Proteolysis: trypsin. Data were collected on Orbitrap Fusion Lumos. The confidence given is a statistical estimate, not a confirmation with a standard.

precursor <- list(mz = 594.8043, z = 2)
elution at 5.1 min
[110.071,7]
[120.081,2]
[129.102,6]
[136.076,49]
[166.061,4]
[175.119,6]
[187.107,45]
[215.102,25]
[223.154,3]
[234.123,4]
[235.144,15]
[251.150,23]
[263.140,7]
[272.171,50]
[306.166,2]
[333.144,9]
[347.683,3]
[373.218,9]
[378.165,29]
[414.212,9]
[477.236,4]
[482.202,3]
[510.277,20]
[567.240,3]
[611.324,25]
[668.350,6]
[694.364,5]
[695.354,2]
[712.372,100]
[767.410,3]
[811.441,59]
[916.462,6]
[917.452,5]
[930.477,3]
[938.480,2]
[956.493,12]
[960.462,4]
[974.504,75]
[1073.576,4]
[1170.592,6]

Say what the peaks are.
| m/z | ion |
|---|---|
| 175.119 | y1+ |
| 272.171 | y2+ |
| 373.218 | y3+ |
| 510.277 | y4+ |
| 611.324 | y5+ |
| 306.166 | y5++ |
| 712.372 | y6+ |
| 811.441 | y7+ |
| 974.504 | y8+ |
| 1073.576 | y9+ |
| 215.102 | b2+ |
| 378.165 | b3+ |
| 477.236 | b4+ |
| 694.364 | y6-H2O+ |
| 347.683 | y6-H2O++ |
| 956.493 | y8-H2O+ |
| 187.107 | a2+ |
| 235.144 | internal VY-CO |
| 263.140 | internal VY |
| 110.071 | imm. H |
| 136.076 | imm. Y |

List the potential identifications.
DVYVTTHTPR (almost certain)

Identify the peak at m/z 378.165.
Identity of m/z 378.165: b3+ - the first 3 residues (DVY), charge 1+.